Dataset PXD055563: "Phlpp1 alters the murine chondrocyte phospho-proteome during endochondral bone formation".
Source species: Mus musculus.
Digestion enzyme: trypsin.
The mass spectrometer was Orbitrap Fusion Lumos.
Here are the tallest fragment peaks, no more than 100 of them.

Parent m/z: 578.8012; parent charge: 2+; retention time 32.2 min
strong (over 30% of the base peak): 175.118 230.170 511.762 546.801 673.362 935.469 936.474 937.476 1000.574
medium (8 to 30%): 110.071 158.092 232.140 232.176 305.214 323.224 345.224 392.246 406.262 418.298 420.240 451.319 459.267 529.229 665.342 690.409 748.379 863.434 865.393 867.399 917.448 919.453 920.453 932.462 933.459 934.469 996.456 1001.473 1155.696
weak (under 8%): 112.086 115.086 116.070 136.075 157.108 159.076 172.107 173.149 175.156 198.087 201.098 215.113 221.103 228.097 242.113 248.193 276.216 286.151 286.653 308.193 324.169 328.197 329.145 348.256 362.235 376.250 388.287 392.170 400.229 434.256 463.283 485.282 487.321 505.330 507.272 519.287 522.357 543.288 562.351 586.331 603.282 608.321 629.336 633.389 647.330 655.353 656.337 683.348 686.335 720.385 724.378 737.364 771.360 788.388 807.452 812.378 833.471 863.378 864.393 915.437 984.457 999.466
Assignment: [TMTpro]-DSTGM[Oxidation]LGR (prob. 90%)
Modified residues: a TMTpro tag on the N-terminus and oxidation on M5
Elemental formula: C40[13C]7H82N12[15N]2O17S
Monoisotopic mass: 1155.5879 Da
Error: -0.0 ppm
Share of listed intensity explained: 32%
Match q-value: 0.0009
Protein: RUS family member 1 (Rusf1, Q91W34)
Location: 137-144
Taxon: Mus musculus
Residues whose order the peaks leave open: none
Ion assignments:
mz,ion
175.118,y1
232.140,y2
345.224,y3
737.364,y7
420.240,b1
507.272,b2
608.321,b3
665.342,b4
812.378,b5
157.108,y1-H2O
158.092,y1-NH3
215.113,y2-NH3
328.197,y3-NH3
485.282,y5-CH4SO
586.331,y6-CH4SO
673.362,y7-CH4SO
647.330,b4-H2O
748.379,b5-CH4SO
392.246,a1
546.801,prec-CH4SO^2
112.086,Imm-R-NH3
305.214,whole tag
Probable second peptide in the scan: [TMTpro]-LSQGAAEEDHGC[Carbamidomethyl]R [z=3] - y3 392.170, b2 505.330, y4 529.229, b3 633.389, b4 690.409